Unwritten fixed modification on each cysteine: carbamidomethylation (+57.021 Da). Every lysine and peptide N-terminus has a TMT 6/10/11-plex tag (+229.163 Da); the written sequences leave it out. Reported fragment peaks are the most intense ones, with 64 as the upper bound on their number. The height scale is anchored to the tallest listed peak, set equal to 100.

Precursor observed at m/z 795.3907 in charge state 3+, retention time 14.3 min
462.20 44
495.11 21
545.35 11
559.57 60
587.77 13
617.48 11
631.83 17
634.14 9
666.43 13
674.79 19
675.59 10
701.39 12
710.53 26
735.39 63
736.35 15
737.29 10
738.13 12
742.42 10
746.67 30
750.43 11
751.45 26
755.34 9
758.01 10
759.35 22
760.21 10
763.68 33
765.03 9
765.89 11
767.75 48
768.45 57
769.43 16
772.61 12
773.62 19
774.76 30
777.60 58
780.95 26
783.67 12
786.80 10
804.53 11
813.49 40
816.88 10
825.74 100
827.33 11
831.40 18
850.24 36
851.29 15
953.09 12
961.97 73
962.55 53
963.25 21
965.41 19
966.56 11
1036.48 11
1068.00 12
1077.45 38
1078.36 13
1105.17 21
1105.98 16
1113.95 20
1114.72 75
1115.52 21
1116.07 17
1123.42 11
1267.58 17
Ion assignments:
- 825.74: b(12)^2
- 961.97: b(15)^2
- 735.39: y(7)
- 559.57: b(6)^2
- 767.75: b(11)^2
- 462.20: y(4)
- 813.49: y(16)^2
- 1077.45: b(17)^2
- 850.24: y(8)
- 710.53: b(10)^2
- 674.79: b(9)^2
- 965.41: y(9)
- 1267.58: y(13)
- 736.35: y(7) 13C
- 851.29: y(8) 13C
- 587.77: b(7)^2
- 953.09: b(15)-H2O^2
- 966.56: y(9) 13C
- 1123.42: y(11)
- 1036.48: y(10)
- 742.42: b(3)-NH3
- 634.14: y(6)
Best candidate: AKTTQEGSSADDTGDTEGR [0.99]
PTMs: only the fixed ones
Error: -0.1 ppm
Share of listed intensity explained: 45%
Bonds covered: 11 of 18
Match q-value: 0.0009
From protein: Transcriptional regulator ATRX (Atrx, Q61687)
Organism: Mus musculus
Neutral mass: 2383.150 Da
Order not fixed by the main ion series: A1-T3, T4-E6, G14-D15, T16-E17, G18-R19

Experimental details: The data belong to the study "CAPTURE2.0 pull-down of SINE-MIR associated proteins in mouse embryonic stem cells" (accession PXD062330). Sample: Mus musculus. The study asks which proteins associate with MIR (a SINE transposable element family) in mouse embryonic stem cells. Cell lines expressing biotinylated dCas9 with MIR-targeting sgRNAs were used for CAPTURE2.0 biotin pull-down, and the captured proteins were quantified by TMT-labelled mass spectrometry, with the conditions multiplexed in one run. Sample details: strain: embryonic stem cells; material: cells; extract: CAPTURE2.0 biotin pull-down (biotinylated dCas9 with MIR-targeting sgRNAs). The sample was digested using trypsin. Peptides were fragmented with CID and the spectra were recorded on Orbitrap Eclipse. MS2 resolution: low (0.5 m/z tolerance).